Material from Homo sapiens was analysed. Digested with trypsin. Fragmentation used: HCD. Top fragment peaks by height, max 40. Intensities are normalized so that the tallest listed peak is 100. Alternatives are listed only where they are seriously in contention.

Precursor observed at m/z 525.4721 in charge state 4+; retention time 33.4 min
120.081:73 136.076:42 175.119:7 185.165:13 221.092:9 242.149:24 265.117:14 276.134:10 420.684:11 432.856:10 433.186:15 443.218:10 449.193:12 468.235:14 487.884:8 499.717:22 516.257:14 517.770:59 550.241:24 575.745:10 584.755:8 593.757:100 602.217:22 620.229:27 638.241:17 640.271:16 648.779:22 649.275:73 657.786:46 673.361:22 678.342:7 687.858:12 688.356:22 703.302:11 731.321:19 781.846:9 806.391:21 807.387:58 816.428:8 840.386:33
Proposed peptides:
1) YGDGGSTFQ(deam)STTGHC(cam)VHMR (0.70)
2) YGDGGSTFQSTTGHC(cam)VHMR(cit) (0.15)
Too few site-determining ions to place the modification firmly.
Observed mass: 2097.859 Da
Annotated peaks under the best match: [(175.12, "y1"), (443.22, "y3"), (657.79, "y11 2+"), (731.32, "y12 2+"), (487.88, "y12 3+"), (781.85, "y13 2+"), (221.09, "b2"), (638.24, "b7"), (584.76, "y10-NH3 2+"), (648.78, "y11-H2O 2+"), (649.28, "y11-NH3 2+"), (620.23, "b7-H2O"), (120.08, "imm(F)"), (136.08, "imm(Y)")]